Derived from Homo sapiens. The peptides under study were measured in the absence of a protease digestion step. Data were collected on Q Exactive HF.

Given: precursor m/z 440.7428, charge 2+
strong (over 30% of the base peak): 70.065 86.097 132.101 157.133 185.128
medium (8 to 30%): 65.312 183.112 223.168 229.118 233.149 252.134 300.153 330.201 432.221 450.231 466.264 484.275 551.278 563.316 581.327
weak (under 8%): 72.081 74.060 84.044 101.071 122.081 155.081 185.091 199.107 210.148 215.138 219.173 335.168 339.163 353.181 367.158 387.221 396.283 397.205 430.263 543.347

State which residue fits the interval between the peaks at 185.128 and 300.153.
Observed difference: 115.025. Matching residue: aspartate (D). Residue mass: 115.027.

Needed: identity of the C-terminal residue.
Leucine or isoleucine, written L/I.

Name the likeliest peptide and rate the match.
ALDPPGPTL (confident, 99%)

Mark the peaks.
132.101 is y1, 233.149 is y2, 330.201 is y3, 387.221 is y4, 484.275 is y5, 581.327 is y6, 185.128 is b2, 300.153 is b3, 397.205 is b4, 551.278 is b6, 215.138 is y2-H2O, 466.264 is y5-H2O, 563.316 is y6-H2O, 157.133 is a2, 155.081 is PG internal, 199.107 is PT internal, 229.118 is LD internal, 252.134 is PPG internal, 353.181 is PGPT internal, 367.158 is DPPG internal, 450.231 is PPGPT internal, 70.065 is immonium P, 74.060 is immonium T, 86.097 is immonium L/I

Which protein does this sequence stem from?
Zinc finger CCCH domain-containing protein 7B (ZC3H7B, Q9UGR2), residues 338 to 346.

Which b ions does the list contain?
b2, b3, b4 and b6.

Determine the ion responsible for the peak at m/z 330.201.
m/z 330.201 represents y3, namely the last 3 residues (PTL), charge 1+.